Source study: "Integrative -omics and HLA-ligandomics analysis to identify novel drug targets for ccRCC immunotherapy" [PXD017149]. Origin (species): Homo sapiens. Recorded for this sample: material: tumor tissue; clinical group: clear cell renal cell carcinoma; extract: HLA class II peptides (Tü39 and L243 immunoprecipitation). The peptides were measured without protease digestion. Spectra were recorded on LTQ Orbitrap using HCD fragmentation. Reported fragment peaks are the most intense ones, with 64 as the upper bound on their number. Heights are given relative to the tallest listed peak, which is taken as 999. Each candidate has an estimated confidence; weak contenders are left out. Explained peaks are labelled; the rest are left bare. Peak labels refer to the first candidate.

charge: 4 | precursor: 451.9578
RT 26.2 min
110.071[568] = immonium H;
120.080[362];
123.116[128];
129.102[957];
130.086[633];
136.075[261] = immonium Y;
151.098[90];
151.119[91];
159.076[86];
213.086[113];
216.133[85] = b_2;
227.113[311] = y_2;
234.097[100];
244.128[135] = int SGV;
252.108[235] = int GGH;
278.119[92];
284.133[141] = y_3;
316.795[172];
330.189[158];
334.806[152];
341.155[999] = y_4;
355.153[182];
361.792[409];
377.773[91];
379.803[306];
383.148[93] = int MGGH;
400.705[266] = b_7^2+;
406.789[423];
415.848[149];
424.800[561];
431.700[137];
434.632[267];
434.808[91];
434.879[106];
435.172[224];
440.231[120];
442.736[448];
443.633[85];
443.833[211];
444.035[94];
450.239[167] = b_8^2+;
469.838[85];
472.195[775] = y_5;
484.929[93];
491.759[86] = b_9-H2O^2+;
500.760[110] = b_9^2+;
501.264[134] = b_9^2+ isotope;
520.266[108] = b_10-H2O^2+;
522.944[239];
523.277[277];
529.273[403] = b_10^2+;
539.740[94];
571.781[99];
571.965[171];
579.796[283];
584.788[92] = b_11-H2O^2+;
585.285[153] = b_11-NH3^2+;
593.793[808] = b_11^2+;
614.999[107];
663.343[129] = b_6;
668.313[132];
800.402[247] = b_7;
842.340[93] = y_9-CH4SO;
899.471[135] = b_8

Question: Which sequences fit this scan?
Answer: KSGVYQHVTGEM[+15.9949]MGGHA (very likely, 95%)